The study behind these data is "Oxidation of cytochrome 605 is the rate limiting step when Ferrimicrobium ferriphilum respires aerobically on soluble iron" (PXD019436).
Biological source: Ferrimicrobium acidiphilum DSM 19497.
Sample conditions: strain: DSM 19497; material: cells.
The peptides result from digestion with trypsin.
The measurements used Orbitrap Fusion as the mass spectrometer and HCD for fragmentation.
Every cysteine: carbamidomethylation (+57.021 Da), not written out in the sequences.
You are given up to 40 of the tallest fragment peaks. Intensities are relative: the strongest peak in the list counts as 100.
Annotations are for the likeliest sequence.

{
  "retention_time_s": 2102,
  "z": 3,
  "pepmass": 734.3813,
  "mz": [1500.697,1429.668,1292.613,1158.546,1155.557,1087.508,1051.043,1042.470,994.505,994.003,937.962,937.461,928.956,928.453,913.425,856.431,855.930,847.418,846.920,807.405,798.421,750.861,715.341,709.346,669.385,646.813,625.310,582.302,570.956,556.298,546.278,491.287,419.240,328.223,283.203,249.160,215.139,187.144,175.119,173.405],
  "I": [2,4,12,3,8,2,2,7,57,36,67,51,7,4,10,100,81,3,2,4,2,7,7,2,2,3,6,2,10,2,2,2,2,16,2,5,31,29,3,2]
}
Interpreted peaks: y1 +R (175.119), y4 +SFH (546.278), y5 +Y (709.346), y7 +GF (913.425), y8 +E (1042.470), y9 +L (1155.557), y10 +H (1292.613), y10++ (646.813), y11 +H (1429.668), y11++ (715.341), y12 +A (1500.697), y12++ (750.861), y13++ +I (807.405), y14++ +P (855.930), y15++ +Y (937.461), y15+++ (625.310), y16++ +I (994.003), b2 +TL (215.139), b3 +I (328.223), b4 +Y (491.287), y14-H2O++ (846.920), y14-NH3++ (847.418), y15-H2O++ (928.453), y15-NH3++ (928.956), a2 (187.144), internal PIAH (419.240), internal PIAHH (556.298), internal PIAHHL (669.385), y14++ isotope (856.431), y15++ isotope (937.962), y16++ isotope (994.505)
Match: TLIYPIAHHLEGFYSFHR (secure, 99%)
Molecular formula: C106H149N27O25
Share of listed intensity explained: 95%
Cleavages seen: 13 of 17
From protein: Small ribosomal subunit protein bS6 (rpsF, A0A0D8FV68)
Measured neutral mass: 2200.122 Da
Stretches of unproven order: T1-L2, G12-F13, S15-H17